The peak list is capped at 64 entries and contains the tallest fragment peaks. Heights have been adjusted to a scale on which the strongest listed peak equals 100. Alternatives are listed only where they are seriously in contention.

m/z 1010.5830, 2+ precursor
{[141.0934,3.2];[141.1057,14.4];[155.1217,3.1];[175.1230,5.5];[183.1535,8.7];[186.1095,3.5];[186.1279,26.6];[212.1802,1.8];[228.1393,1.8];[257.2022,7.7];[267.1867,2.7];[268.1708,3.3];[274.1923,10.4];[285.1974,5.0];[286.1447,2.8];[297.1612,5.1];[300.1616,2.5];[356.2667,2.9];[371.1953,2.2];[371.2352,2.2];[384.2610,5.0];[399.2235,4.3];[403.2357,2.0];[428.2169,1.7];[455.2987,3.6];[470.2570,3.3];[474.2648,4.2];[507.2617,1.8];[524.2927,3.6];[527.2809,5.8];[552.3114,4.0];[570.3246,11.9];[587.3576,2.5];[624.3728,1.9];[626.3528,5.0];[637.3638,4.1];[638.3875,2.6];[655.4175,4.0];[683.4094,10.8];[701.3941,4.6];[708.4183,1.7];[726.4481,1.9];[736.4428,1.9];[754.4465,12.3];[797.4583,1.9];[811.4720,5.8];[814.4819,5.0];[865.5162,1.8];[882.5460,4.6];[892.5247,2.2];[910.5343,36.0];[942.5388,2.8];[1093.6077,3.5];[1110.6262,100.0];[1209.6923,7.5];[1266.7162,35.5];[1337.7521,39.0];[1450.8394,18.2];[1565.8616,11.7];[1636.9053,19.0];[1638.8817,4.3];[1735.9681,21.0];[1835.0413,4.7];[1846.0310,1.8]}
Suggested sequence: [+57.0215]-KVVADIAGVPAQINIAEVR, medium or K[+57.0215]VVADIAGVPAQINIAEVR, very low
Observed mass: 2019.151 Da
Marked peaks under the best match:
m/z 274.1923: y2
m/z 403.2357: y3
m/z 474.2648: y4
m/z 587.3576: y5
m/z 701.3941: y6
m/z 814.4819: y7
m/z 942.5388: y8
m/z 1110.6262: y10
m/z 1209.6923: y11
m/z 1266.7162: y12
m/z 1337.7521: y13
m/z 1450.8394: y14
m/z 1565.8616: y15
m/z 1636.9053: y16
m/z 1735.9681: y17
m/z 1835.0413: y18
m/z 285.1974: b2
m/z 384.2610: b3
m/z 455.2987: b4
m/z 570.3246: b5
m/z 683.4094: b6
m/z 754.4465: b7
m/z 811.4720: b8
m/z 910.5343: b9
m/z 1846.0310: b18
m/z 797.4583: y7-NH3
m/z 1093.6077: y10-NH3
m/z 267.1867: b2-H2O
m/z 268.1708: b2-NH3
m/z 552.3114: b5-H2O
m/z 736.4428: b7-H2O
m/z 892.5247: b9-H2O
m/z 257.2022: a2
m/z 356.2667: a3
m/z 655.4175: a6
m/z 726.4481: a7
m/z 882.5460: a9
m/z 371.1953: internal ADIA
m/z 399.2235: internal VADI
m/z 428.2169: internal NIAE
m/z 637.3638: internal PAQINI

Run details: The sample: method: data-dependent acquisition. The protease used was trypsin. Frag. method: HCD.